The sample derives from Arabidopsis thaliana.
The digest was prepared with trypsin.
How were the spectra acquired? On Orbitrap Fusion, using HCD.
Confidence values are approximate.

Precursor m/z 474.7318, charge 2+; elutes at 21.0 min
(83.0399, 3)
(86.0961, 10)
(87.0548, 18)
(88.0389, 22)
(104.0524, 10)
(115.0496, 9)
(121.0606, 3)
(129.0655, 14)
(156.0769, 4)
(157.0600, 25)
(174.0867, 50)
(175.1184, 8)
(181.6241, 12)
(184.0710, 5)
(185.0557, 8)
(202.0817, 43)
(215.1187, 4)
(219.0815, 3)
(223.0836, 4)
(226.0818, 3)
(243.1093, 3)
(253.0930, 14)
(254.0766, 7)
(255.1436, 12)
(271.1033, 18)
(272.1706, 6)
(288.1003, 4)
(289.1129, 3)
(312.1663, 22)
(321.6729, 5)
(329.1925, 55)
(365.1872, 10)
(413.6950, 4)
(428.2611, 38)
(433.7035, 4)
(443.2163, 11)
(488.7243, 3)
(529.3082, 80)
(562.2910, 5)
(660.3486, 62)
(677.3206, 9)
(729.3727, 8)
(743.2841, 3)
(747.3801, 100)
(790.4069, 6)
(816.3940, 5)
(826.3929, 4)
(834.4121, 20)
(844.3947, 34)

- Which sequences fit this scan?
  1) NSSMTVGPR - 99%

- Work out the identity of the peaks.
  87.0548 a1; 104.0524 immonium M; 174.0867 a2; 175.1184 y1; 184.0710 b2-H2O; 185.0557 b2-NH3; 202.0817 b2; 219.0815 int SM; 255.1436 y2-NH3; 271.1033 b3-H2O; 272.1706 y2; 289.1129 b3; 312.1663 y3-NH3; 321.6729 y6-H2O 2+; 329.1925 y3; 365.1872 y7-H2O 2+; 428.2611 y4; 529.3082 y5; 660.3486 y6; 729.3727 y7-H2O; 747.3801 y7; 816.3940 y8-H2O; 834.4121 y8

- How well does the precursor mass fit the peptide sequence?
  Since the calculated m/z is 474.7320, the error works out to -0.4 ppm.

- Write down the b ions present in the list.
  b2 and b3.

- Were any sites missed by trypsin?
  Missed cleavages: none.